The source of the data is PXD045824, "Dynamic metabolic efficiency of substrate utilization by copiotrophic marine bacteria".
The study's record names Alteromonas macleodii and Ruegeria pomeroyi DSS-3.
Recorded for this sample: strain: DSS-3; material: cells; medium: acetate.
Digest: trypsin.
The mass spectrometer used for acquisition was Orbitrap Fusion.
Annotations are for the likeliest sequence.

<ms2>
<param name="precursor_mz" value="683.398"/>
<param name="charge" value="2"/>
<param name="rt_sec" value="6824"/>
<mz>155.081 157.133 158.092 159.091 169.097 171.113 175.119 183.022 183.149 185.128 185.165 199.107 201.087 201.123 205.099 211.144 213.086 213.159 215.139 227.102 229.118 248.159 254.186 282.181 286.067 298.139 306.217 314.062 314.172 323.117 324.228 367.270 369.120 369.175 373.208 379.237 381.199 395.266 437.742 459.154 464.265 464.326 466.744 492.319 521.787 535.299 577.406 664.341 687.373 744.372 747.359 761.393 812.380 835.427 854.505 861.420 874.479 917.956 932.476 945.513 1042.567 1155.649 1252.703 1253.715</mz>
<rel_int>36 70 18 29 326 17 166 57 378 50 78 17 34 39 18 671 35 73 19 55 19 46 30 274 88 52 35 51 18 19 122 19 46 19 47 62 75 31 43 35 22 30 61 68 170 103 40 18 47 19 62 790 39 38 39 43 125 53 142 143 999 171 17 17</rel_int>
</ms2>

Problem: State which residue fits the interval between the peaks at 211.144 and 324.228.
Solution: A difference of 113.084 is observed; it matches leucine or isoleucine (L/I), residue mass 113.084.

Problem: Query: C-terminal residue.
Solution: Arginine, written R.

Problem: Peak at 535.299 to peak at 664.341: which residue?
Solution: The gap equals 129.042 and corresponds to glutamate (E), which has a residue mass of 129.043.

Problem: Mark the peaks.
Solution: 1042.567: y10; 761.393: y7; 211.144: b2; 183.149: a2; 169.097: internal PA; 282.181: internal LPA; 1155.649: y11; 521.787: y10++; 175.119: y1; 945.513: y9; 874.479: y8; 324.228: b3; 535.299: y5; 381.199: y7++; 157.133: internal AL-CO; 492.319: b5; 379.237: internal PLPA; 227.102: internal PE; 298.139: internal PEA; 185.128: internal AL; 437.742: y8++; 306.217: b3-H2O; 201.087: internal EA; 395.266: internal LPAL; 464.326: a5; 464.265: y4; 369.175: internal PEAA; 744.372: y7-NH3; 664.341: y6; 158.092: y1-NH3; 199.107: internal PE-CO; 1253.715: y12 iso1; 1252.703: y12

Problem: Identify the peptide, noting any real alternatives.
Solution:
* LPLPALPEAAFAR	99%

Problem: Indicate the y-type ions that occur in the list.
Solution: y1, y4, y5, y6, y7, y8, y9, y10, y11 and y12.

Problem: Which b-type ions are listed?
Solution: b2, b3 and b5.